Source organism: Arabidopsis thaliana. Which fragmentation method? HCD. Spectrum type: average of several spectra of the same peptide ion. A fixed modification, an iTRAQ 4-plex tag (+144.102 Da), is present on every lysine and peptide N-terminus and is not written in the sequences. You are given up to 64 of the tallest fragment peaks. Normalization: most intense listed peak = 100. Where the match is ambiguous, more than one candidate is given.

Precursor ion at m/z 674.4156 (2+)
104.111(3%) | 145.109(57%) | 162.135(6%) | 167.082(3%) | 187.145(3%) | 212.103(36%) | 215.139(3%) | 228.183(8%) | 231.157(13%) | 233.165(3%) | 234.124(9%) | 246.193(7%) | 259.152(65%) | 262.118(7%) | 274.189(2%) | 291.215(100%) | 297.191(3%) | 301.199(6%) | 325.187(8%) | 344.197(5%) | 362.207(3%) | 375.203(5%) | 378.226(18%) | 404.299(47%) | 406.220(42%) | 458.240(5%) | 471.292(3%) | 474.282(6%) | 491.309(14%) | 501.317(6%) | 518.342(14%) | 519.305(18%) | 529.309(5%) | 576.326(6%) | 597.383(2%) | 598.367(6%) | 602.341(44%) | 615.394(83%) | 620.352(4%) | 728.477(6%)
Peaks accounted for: 145.109 cleaved tag, 187.145 int. LT-28, 212.103 int. PN, 215.139 int. LT, 231.157 a1, 259.152 b1, 274.189 y1-17, 291.215 y1, 325.187 int. LPN, 344.197 int. FLT-18, 362.207 int. FLT, 378.226 a2, 404.299 y2, 406.220 b2, 491.309 a3, 501.317 y3-17, 518.342 y3, 519.305 b3, 597.383 y4-18, 598.367 y4-17, 602.341 b4-18, 615.394 y4, 620.352 b4, 728.477 y5
ID: NFLTLPNIK (confident, 99%)
Intensity explained: 88% | Backbone bonds with an ion: 8 of 8 | Protein's organism: Arabidopsis thaliana | Order not shown by the fragments: none